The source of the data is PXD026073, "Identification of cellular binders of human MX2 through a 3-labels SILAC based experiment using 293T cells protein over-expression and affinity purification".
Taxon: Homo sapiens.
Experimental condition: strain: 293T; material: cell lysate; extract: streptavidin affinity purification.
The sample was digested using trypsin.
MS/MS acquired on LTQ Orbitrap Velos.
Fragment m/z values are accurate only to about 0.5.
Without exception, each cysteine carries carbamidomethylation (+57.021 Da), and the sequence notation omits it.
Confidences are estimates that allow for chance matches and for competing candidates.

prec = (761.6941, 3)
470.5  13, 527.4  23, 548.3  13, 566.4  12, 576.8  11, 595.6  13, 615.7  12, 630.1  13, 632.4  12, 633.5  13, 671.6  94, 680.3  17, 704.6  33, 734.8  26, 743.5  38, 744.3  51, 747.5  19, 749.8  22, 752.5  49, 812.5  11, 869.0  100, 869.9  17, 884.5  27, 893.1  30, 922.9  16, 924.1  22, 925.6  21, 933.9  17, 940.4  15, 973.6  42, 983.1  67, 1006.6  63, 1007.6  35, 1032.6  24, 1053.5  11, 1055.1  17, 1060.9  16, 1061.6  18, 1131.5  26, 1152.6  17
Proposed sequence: [Delta:H(2)C(2)]-LHFQMEQIVYCQDQVYR
Est. probability: 0.80
Observed mass: 2282.060 Da
Peak labels: 973.6 (b15^2+); 1131.5 (y8); 527.4 (b8^2+); 924.1 (b14^2+); 1152.6 (b9); 680.3 (y5); 1055.1 (b16^2+); 940.4 (b7); 548.3 (y4-NH3); 566.4 (y8^2+); 615.7 (y9^2+); 576.8 (b9^2+); 1053.5 (b8); 812.5 (b6)